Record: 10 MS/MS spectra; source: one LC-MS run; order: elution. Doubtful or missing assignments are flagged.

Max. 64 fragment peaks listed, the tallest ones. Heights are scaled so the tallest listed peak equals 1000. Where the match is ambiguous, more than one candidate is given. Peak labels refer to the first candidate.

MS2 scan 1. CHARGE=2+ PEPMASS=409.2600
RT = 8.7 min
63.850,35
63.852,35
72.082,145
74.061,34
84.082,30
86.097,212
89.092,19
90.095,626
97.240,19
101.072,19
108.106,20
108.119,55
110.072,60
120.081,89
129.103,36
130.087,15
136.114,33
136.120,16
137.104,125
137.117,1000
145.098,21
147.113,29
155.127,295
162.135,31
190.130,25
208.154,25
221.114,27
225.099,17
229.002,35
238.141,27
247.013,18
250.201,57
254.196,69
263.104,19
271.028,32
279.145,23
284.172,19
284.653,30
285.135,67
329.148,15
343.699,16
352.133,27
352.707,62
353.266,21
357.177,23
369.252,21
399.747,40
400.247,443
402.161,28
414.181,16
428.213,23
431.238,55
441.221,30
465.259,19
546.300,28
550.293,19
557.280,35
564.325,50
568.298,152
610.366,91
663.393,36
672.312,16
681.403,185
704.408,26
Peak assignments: 155.127 y1 +K(+8), 254.196 y2 +V, 353.266 y3 +V, 610.366 y6 +GAE, 681.403 y7 +A, 208.154 b2 +K(+8)A, 465.259 b5 +GAE, 564.325 b6 +V, 663.393 b7 +V, 137.117 y1-H2O, 329.148 AGAE internal, 357.177 GAEV internal, 72.082 imm. V
Plausible peptides:
1. K(+8)AGAEVVK(+8) (99%)

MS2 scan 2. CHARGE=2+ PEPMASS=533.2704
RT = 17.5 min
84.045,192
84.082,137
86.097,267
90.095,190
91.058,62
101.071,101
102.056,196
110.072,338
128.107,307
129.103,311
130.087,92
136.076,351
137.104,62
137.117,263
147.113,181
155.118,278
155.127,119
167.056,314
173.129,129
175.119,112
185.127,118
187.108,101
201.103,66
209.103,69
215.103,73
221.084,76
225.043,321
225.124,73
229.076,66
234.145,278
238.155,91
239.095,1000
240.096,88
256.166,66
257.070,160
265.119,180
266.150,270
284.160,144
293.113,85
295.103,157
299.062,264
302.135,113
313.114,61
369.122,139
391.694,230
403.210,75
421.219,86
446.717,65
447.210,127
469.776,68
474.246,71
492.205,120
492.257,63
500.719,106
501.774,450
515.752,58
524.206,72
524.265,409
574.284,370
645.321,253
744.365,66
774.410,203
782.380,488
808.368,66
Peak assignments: 147.113 y1 +K, 234.145 y2 +S, 574.284 y5 +PNE, 645.321 y6 +A, 782.380 y7 +H, 391.694 y7++, 284.160 b2 +(ac)-LQ, 421.219 b3 +H, 492.257 b4 +A, 129.103 y1-H2O, 130.087 y1-NH3, 446.717 y8-H2O++, 447.210 y8-NH3++, 266.150 b2-H2O, 403.210 b3-H2O, 474.246 b4-H2O, 128.107 a1, 256.166 a2, 524.265 precursor-H2O++, 84.045 imm. E-H2O, 84.082 imm. K-NH3, 86.097 imm. L/I, 101.071 imm. Q, 102.056 imm. E, 110.072 imm. H
Plausible peptides:
1. (ac)-LQHAPNESK (55%)
2. something else (45%)

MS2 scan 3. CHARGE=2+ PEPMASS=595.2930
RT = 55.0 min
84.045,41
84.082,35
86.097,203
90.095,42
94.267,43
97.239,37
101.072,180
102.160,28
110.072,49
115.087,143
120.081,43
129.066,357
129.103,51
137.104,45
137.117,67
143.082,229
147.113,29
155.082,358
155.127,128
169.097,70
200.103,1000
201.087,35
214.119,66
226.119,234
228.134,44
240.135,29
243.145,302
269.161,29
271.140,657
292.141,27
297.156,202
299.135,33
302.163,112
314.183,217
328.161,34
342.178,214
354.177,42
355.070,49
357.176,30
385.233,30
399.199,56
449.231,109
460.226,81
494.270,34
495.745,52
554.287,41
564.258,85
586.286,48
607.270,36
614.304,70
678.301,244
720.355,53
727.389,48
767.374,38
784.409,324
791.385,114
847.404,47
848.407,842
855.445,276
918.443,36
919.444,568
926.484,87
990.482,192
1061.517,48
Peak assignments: 155.127 y1 +K(+8), 302.163 y2 +M(ox), 449.231 y3 +F, 564.258 y4 +D, 678.301 y5 +N, 791.385 y6 +L, 848.407 y7 +G, 919.444 y8 +A, 460.226 y8++, 990.482 y9 +A, 495.745 y9++, 1061.517 y10 +A, 129.066 b2 +GA, 200.103 b3 +A, 271.140 b4 +A, 342.178 b5 +A, 399.199 b6 +G, 137.117 y1-H2O, 385.233 y3-CH4SO, 614.304 y5-CH4SO, 727.389 y6-CH4SO, 784.409 y7-CH4SO, 855.445 y8-CH4SO, 926.484 y9-CH4SO, 494.270 b7-H2O, 101.072 a2, 243.145 a4, 314.183 a5, 586.286 precursor-H2O++, 115.087 AA-CO internal, 143.082 AA internal, 214.119 AAA internal, 228.134 LN internal, 86.097 imm. L/I, 120.081 imm. F
Plausible peptides:
1. GAAAAGLNDFM(ox)K(+8) (99%)

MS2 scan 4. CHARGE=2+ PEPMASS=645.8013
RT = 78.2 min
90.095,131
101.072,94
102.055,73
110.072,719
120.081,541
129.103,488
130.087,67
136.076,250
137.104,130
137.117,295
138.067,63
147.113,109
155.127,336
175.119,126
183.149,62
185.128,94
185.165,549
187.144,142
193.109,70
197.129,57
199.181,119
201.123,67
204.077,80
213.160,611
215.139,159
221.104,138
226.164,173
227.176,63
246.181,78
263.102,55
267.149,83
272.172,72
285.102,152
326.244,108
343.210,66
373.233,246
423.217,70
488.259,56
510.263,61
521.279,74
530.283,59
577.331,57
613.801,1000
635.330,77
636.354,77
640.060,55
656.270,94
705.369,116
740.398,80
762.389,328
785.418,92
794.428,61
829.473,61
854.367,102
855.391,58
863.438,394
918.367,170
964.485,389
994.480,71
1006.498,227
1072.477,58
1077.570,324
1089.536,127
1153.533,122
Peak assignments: 155.127 y1 +K(+8), 226.164 y2 +A, 373.233 y3 +F, 488.259 y4 +D, 635.330 y5 +F, 1006.498 y8 +EEI, 1153.533 y9 +M(ox), 285.102 b2 +HM(ox), 656.270 b5 +EEI, 918.367 b7 +FD, 137.117 y1-H2O, 1089.536 y9-CH4SO, 221.104 b2-CH4SO, 854.367 b7-CH4SO, 1072.477 b9-CH4SO, 613.801 precursor-CH4SO++, 102.055 imm. E, 110.072 imm. H, 120.081 imm. F
Plausible peptides:
1. HM(ox)EEIFDFAK(+8) (99%)

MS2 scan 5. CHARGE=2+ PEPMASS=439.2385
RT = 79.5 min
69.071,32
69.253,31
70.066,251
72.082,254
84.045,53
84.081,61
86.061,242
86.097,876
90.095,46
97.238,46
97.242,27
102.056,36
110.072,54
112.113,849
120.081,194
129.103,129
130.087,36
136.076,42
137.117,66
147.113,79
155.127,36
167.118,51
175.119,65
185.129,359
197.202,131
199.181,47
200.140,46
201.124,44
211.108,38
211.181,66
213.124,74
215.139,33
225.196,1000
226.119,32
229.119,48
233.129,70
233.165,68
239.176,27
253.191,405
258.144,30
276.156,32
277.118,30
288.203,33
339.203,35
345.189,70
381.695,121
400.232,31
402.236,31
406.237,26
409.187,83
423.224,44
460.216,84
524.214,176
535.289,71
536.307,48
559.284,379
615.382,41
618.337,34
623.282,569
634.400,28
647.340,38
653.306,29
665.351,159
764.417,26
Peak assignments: 147.113 y1 +K, 276.156 y2 +E, 423.224 y3 +F, 536.307 y4 +L, 665.351 y5 +E, 764.417 y6 +V, 213.124 b2 +(ac)-AV, 129.103 y1-H2O, 130.087 y1-NH3, 258.144 y2-H2O, 647.340 y5-H2O, 86.061 a1, 185.129 a2, 72.082 imm. V, 84.045 imm. E-H2O, 84.081 imm. K-NH3, 86.097 imm. L/I, 102.056 imm. E, 120.081 imm. F
Plausible peptides:
1. (ac)-AVELFEK (70%)
2. something else (30%)

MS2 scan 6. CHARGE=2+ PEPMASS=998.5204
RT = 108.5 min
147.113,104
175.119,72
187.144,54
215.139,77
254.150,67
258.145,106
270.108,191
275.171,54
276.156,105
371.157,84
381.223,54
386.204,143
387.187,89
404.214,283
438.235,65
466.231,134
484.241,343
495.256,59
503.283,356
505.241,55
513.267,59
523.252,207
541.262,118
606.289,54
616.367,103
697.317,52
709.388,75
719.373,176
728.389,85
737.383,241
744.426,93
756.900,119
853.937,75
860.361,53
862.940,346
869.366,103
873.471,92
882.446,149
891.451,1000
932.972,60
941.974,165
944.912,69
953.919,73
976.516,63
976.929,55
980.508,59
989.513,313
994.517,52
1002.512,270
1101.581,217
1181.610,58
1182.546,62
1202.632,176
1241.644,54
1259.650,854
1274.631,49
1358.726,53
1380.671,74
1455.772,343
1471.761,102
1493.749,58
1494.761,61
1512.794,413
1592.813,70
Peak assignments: 147.113 y1 +K, 276.156 y2 +Q(deam), 404.214 y3 +Q, 503.283 y4 +V, 616.367 y5 +I, 744.426 y6 +Q, 873.471 y7 +E, 1002.512 y8 +E, 1101.581 y9 +V, 1202.632 y10 +T, 1259.650 y11 +G, 1358.726 y12 +V, 1455.772 y13 +P, 728.389 y13++, 1512.794 y14 +G, 756.900 y14++, 862.940 y16++ +PD, 891.451 y17++ +G, 941.974 y18++ +T, 215.139 b2 +LT, 484.241 b5 +GPD, 541.262 b6 +G, 737.383 b8 +PV, 994.517 b11 +GTV, 1380.671 b14 +EEQ, 1493.749 b15 +I, 1592.813 b16 +V, 258.145 y2-H2O, 386.204 y3-H2O, 387.187 y3-NH3, 1241.644 y11-H2O, 853.937 y16-H2O++, 882.446 y17-H2O++, 932.972 y18-H2O++, 254.150 b3-H2O, 466.231 b5-H2O, 523.252 b6-H2O, 719.373 b8-H2O, 976.516 b11-H2O, 187.144 a2, 513.267 a6, 709.388 a8, 989.513 precursor-H2O++, 270.108 GPD internal, 371.157 TGPD internal, 1494.761 b15 isotope
Plausible peptides:
1. LTGPDGPVGTVEEQIVQQ(deam)K (80%)
2. LTGPDGPVGTVEEQIVQ(deam)QK (20%)

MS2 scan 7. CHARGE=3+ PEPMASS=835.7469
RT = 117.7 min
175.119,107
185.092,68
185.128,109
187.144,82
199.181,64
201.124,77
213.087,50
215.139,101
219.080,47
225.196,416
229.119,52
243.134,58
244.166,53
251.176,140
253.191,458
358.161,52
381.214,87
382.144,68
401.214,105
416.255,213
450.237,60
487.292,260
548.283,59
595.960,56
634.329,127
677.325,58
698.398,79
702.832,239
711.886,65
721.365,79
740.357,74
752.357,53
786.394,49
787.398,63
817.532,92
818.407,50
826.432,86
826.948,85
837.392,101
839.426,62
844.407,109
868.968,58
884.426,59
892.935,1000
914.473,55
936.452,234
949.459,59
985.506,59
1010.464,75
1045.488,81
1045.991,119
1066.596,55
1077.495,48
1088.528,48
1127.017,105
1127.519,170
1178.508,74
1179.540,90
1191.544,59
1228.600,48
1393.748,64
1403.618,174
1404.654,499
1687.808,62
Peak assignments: 175.119 y1 +R, 401.214 y3 +PE, 548.283 y4 +F, 786.394 y6 +HT, 949.459 y7 +Y, 1179.540 y9 +TE, 1404.654 y11 +PQ, 702.832 y11++, 1687.808 y14 +PSV, 844.407 y14++, 892.935 y15++ +P, 936.452 y16++ +S, 1045.488 y18++ +AM(ox), 1127.017 y19++ +Y, 253.191 b2 +(+26)-LL, 416.255 b3 +Y, 487.292 b4 +A, 634.329 b5 +M(ox), 721.365 b6 +S, 818.407 b7 +P, 884.426 y15-NH3++, 225.196 a2, 185.092 SP internal, 219.080 AM(ox) internal, 381.214 PPSV internal, 382.144 YAM(ox) internal, 1045.991 y18++ isotope, 1127.519 y19++ isotope
Plausible peptides:
1. (+26)-LLYAM(ox)SPPSVPQTEYHTFPER (85%)
2. something else (15%)

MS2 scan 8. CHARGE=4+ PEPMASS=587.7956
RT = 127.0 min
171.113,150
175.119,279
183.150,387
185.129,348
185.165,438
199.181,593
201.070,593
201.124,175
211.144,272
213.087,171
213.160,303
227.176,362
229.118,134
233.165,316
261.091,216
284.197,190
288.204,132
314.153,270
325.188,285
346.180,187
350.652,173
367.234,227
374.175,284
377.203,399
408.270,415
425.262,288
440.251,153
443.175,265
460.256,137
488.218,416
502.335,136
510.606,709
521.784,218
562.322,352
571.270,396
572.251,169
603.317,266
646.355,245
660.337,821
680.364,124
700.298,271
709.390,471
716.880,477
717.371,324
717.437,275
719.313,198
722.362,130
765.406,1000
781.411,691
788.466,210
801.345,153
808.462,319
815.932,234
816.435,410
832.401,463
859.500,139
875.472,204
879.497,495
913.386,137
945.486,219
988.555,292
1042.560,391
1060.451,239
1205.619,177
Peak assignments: 175.119 y1 +R, 288.204 y2 +L, 425.262 y3 +H, 562.322 y4 +H, 709.390 y5 +F, 808.462 y6 +V, 879.497 y7 +A, 440.251 y7++, 1042.560 y8 +Y, 521.784 y8++, 1205.619 y9 +Y, 603.317 y9++, 660.337 y10++ +N, 716.880 y11++ +L, 765.406 y12++ +P, 510.606 y12+++, 815.932 y13++ +T, 261.091 b2 +(+26)-M(ox)S, 374.175 b3 +L, 488.218 b4 +N, 700.298 b6-H2O, 801.345 b7-H2O, 346.180 a3, 171.113 AV internal, 183.150 PL-CO internal, 201.124 SL internal, 211.144 PL internal, 325.188 PLN internal, 816.435 y13++ isotope
Plausible peptides:
1. (+26)-M(ox)SLNTETPLNYYAVFHHLR (85%)
2. something else (15%)

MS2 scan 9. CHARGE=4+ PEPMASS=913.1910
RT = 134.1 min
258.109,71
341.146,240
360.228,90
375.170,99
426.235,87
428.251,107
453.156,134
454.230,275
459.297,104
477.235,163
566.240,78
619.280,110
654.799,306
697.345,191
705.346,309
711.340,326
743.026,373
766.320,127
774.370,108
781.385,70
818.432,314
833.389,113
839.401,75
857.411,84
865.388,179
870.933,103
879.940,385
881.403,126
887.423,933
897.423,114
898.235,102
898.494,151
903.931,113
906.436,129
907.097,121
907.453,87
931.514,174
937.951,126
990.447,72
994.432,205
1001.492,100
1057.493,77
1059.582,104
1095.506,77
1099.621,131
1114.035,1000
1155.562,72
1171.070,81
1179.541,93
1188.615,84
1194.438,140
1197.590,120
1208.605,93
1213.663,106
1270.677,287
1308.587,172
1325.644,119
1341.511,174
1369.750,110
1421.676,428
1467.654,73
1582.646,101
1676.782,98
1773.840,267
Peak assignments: 375.170 y2 +C(nem)K, 1179.541 y9, 1676.782 y14, 1773.840 y15 +P, 887.423 y15++, 1114.035 y19++, 743.026 y19+++, 453.156 b3 +SHC(nem), 566.240 b4 +I, 766.320 b6 +AE, 865.388 b7 +V, 994.432 b8 +E, 619.280 b10++ +KD, 1308.587 b11 +A, 654.799 b11++, 1421.676 b12 +I, 711.340 b12++, 881.403 b15++ +PEN, 937.951 b16++ +L, 1197.590 y21-NH3++, 341.146 PEN internal, 428.251 KDAI internal, 454.230 IPEN internal
Plausible peptides:
1. SHC(nem)IAEVEKDAIPENLPPLTADFAEDKDVC(nem)K with an M+2 precursor (90%)

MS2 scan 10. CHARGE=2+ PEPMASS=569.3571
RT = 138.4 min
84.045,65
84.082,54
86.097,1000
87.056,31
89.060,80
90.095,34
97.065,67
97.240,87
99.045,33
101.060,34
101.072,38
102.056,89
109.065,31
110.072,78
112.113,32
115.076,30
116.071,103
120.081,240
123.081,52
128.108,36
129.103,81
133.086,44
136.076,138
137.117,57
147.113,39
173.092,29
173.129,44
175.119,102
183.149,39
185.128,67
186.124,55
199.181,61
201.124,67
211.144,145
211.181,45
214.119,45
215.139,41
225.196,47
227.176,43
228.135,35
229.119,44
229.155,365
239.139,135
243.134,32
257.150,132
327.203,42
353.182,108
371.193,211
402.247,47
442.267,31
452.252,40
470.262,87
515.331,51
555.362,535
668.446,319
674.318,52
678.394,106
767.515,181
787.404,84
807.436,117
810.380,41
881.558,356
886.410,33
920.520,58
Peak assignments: 175.119 y1 +R, 555.362 y5, 668.446 y6 +L, 767.515 y7 +V, 881.558 y8 +N, 257.150 b2 +(ac)-TL, 371.193 b3 +N, 470.262 b4 +V, 239.139 b2-H2O, 353.182 b3-H2O, 452.252 b4-H2O, 116.071 a1, 229.155 a2, 442.267 a4, 183.149 LP-CO internal, 186.124 NV-CO internal, 199.181 LI-CO internal, 211.144 LP internal, 214.119 NV internal, 227.176 LI internal, 228.135 LN internal, 327.203 LNV internal, 86.097 imm. L/I, 87.056 imm. N
Plausible peptides:
1. (ac)-TLNVLPGLIR (65%)
2. something else (35%)

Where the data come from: The sample was obtained from Drosophila melanogaster. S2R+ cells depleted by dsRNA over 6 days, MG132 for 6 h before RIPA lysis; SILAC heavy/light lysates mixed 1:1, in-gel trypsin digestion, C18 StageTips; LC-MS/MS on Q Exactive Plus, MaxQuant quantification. Sample details: strain: S2R+; material: cells; silac mix: Hakai knockdown (heavy) vs lacZ control knockdown (light), forward. Cleaved with trypsin. Fragmentation: HCD; instrument: Q Exactive Plus.